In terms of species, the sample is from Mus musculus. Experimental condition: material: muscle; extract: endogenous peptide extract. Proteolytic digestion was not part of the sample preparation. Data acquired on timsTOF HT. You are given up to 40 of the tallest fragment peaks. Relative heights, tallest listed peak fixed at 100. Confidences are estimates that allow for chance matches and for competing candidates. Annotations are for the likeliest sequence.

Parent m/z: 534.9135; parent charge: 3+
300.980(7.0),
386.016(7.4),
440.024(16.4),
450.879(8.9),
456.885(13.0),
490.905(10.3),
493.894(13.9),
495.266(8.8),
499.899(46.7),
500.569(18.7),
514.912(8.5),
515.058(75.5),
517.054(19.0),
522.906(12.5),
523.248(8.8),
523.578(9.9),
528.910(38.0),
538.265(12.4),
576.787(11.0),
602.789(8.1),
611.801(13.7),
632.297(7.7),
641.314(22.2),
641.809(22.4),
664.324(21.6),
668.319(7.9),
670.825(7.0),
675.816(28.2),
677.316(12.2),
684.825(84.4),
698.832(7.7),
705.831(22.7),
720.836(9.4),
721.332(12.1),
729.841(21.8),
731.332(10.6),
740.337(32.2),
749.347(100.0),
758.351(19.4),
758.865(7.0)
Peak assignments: 528.910 prec-H2O^3+, 576.787 b10^2+, 632.297 b11-H2O^2+, 641.314 b11^2+, 664.324 y11^2+, 675.816 b12-H2O^2+, 684.825 b12^2+, 720.836 y12-H2O^2+, 721.332 y12-NH3^2+, 729.841 y12^2+, 740.337 b13-H2O^2+, 749.347 b13^2+, 758.351 y13^2+
Top candidate: SGMEGRKKMFESES
Estimated probability: 0.99
Mods: none
Formula: C65H107N19O24S2
Calculated monoisotopic mass: 1601.7178 Da
Bond coverage: 7 of 13
Protein: Troponin I, fast skeletal muscle (Tnni2, P13412)
Stretches of unproven order: E4-F10